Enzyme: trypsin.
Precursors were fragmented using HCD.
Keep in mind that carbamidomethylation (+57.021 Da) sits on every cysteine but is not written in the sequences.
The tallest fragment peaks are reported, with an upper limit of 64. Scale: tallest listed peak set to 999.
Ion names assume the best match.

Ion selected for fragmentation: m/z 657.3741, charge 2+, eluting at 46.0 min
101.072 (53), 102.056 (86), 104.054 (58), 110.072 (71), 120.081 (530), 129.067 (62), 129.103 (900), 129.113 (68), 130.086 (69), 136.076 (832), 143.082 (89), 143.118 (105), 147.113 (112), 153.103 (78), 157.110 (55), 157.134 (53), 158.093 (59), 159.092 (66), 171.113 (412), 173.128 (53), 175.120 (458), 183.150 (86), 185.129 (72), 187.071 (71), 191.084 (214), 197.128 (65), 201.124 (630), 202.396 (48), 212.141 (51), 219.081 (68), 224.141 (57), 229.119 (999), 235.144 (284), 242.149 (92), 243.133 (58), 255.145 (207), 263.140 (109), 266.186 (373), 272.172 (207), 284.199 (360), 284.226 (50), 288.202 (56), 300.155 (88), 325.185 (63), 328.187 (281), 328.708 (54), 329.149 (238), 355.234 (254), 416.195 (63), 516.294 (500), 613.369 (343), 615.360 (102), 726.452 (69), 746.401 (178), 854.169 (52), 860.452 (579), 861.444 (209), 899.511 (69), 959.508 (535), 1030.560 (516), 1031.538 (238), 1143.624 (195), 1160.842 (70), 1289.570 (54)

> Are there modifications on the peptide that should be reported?
Yes, this peptide has acetylation on the N-terminus.

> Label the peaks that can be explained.
- y(1) +R, 175.12
- y(2) +P, 272.17
- y(4) +PF, 516.29
- y(5) +V, 615.36
- y(6) +M, 746.40
- y(7) +N, 860.45
- y(8) +V, 959.51
- y(9) +A, 1030.56
- y(10) +L, 1143.62
- b(1) +[Acetyl]-K, 171.11
- b(2) +L, 284.20
- b(3) +A, 355.23
- y(1)-H2O, 157.11
- y(1)-NH3, 158.09
- y(2)-NH3, 255.15
- b(2)-H2O, 266.19
- a(1), 143.12
- internal LA-CO, 157.13
- internal LA, 185.13
- internal VP, 197.13
- internal AVNM, 416.20
- imm. M, 104.05
- imm. F, 120.08
- imm. R, 129.11

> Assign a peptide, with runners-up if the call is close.
[Acetyl]-KLAVNMVPFPR (confident, 99%)

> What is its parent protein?
Tubulin beta-3 chain (TUBB3, Q13509), residues 252 to 262 (not unique: other genes encoding it, 9).

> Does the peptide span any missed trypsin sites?
The number of missed sites is 1: after K1.

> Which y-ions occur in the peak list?
y1, y2, y4, y5, y6, y7, y8, y9 and y10.